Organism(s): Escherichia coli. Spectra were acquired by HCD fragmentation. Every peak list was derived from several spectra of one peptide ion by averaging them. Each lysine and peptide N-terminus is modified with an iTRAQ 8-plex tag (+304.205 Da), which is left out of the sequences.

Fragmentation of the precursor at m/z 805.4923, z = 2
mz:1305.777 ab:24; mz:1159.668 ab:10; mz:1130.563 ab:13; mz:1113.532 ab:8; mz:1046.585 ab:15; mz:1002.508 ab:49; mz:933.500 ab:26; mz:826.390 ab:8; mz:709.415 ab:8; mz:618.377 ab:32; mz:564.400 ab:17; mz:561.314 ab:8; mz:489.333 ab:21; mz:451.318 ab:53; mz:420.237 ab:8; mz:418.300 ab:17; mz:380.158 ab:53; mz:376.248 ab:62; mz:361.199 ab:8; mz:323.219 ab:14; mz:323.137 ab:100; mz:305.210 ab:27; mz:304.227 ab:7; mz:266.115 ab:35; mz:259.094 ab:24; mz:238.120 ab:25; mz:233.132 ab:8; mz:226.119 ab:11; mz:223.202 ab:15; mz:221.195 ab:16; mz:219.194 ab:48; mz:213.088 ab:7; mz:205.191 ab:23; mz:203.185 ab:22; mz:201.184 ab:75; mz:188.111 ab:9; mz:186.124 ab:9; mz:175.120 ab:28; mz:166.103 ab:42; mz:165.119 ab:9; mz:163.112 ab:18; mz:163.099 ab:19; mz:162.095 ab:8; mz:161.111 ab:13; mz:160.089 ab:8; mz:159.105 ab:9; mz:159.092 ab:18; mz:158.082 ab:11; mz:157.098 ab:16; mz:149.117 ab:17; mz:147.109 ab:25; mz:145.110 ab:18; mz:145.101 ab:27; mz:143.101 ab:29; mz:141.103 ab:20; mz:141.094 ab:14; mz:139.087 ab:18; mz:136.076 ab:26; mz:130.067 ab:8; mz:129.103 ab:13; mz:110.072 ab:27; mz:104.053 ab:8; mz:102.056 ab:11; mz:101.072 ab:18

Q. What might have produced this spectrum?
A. ALEWEILK
Match probability: 99%

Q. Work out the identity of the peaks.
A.
  376.248 b(1)
  451.318 y(1)
  618.377 b(3)
  305.210 cleaved tag
  933.500 b(5)
  489.333 b(2)
  159.092 imm W
  564.400 y(2)
  1046.585 b(6)
  102.056 imm E
  1159.668 b(7)

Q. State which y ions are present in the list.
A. y1 and y2.